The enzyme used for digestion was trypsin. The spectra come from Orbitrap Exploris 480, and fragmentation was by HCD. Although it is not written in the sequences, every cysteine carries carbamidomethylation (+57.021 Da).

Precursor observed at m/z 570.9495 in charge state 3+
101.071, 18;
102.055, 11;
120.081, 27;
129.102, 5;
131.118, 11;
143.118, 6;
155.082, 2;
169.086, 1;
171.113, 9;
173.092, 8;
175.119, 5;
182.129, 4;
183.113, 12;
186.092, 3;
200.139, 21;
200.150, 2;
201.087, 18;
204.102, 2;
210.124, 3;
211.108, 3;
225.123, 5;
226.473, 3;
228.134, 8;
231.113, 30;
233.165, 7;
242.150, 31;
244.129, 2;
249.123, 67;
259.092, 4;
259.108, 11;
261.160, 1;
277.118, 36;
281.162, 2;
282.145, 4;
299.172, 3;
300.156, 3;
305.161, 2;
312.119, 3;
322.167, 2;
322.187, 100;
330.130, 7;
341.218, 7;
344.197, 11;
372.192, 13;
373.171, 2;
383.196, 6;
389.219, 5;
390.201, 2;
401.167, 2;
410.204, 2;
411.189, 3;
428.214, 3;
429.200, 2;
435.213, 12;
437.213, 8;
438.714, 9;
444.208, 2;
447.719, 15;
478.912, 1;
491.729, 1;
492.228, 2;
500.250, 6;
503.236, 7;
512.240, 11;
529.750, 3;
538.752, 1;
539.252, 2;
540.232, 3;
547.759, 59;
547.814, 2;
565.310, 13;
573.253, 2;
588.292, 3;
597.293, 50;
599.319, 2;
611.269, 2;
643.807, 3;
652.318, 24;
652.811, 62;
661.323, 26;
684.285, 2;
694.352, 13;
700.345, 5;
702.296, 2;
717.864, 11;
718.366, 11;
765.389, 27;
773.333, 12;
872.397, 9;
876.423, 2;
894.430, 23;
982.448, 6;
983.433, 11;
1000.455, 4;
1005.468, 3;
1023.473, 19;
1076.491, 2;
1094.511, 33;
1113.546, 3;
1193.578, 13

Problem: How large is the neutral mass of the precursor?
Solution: First m/z − 1.00728, then × 3: 1709.827 Da.

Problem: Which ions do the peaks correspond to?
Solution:
mz,ion
175.119,y1
322.187,y2
437.213,y3
565.310,y4
694.352,y5
765.389,y6
383.196,y6^2
894.430,y7
447.719,y7^2
1023.473,y8
512.240,y8^2
1094.511,y9
547.759,y9^2
1193.578,y10
597.293,y10^2
661.323,y11^2
717.864,y12^2
478.912,y12^3
277.118,b2
390.201,b3
305.161,y2-17
876.423,y7-18
438.714,y7-18^2
1005.468,y8-18
503.236,y8-18^2
1076.491,y9-18
538.752,y9-18^2
588.292,y10-18^2
652.318,y11-18^2
652.811,y11-17^2
259.108,b2-18
372.192,b3-18
500.250,b4-18
599.319,b5-18
1000.455,b9-17
102.055,a1
249.123,a2
143.118,internal VA-28
171.113,internal VA
173.092,internal AE-28
200.139,internal QV-28
201.087,internal AE
228.134,internal QV
233.165,internal FI-28
242.150,internal IQ
244.129,internal KD
259.092,internal EE
261.160,internal FI
282.145,internal VAE-18
299.172,internal QVA
300.156,internal VAE
312.119,internal AEE-18
330.130,internal AEE
341.218,internal IQV
373.171,internal EKD
389.219,internal FIQ
401.167,internal AEEA
428.214,internal QVAE
429.200,internal VAEE
444.208,internal AEKD
101.071,imm. Q
120.081,imm. F
718.366,y12^2+i

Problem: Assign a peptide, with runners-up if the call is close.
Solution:
#1 EFIQVAEEAEKDFR, probability 99%